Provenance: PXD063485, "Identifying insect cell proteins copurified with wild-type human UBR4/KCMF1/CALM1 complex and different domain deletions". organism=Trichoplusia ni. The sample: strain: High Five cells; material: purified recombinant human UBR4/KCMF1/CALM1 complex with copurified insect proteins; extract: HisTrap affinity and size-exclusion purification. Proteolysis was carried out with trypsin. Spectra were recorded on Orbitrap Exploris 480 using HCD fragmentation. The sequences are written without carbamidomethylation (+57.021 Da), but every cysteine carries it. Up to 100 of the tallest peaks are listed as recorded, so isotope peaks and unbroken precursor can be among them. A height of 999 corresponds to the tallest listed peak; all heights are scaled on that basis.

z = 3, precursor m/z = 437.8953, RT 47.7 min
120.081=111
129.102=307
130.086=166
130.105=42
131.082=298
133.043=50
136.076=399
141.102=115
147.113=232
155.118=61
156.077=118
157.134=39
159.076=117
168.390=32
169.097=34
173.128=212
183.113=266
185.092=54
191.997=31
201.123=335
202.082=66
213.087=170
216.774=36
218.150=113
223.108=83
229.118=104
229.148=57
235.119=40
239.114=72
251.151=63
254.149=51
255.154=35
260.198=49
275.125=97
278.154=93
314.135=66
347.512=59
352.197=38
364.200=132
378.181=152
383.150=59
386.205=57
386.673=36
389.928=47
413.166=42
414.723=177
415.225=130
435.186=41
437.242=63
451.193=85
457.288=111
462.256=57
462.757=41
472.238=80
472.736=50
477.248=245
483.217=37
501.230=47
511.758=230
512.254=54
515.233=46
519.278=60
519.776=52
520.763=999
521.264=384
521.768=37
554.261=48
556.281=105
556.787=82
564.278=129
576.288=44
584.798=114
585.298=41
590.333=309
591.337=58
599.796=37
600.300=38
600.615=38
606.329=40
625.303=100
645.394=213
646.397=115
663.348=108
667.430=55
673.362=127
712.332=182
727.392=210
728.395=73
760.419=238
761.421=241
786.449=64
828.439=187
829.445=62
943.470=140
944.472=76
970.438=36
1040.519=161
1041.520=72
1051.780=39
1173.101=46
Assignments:
147.113 y1
218.150 y2
378.181 y3
477.248 y4
590.333 y5
727.392 y6
364.200 y6^2
828.439 y7
414.723 y7^2
943.470 y8
472.238 y8^2
1040.519 y9
520.763 y9^2
347.512 y9^3
556.281 y10^2
599.796 y11^2
201.123 b2
129.102 y1-H2O
130.086 y1-NH3
511.758 y9-H2O^2
183.113 b2-H2O
254.149 b3-H2O
173.128 a2
131.082 int(SA-CO)
141.102 int(AP-CO)
159.076 int(SA)
169.097 int(AP)
185.092 int(PD-CO)
213.087 int(PD)
239.114 int(TH)
251.151 int(HL)
314.135 int(PDT)
352.197 int(THL)
451.193 int(PDTH)
564.278 int(PDTHL)
663.348 int(PDTHLV)
133.043 imm. C(cam)
130.105 y1-H2O iso1
415.225 y7^2 iso1
472.736 y8^2 iso1
521.264 y9^2 iso1
521.768 y9^2 iso2
556.787 y10^2 iso1
591.337 y5 iso1
600.300 y11^2 iso1
728.395 y6 iso1
829.445 y7 iso1
944.472 y8 iso1
1041.520 y9 iso1
Match: ISAPDTHLVCAK (confidence 99%)
Molecular formula: C56H94N16O18S
Precursor mass error: -0.9 ppm
Backbone bonds with an ion: 11 of 11
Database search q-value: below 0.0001
Precursor neutral mass: 1310.664 Da
Order not fixed by the main ion series: none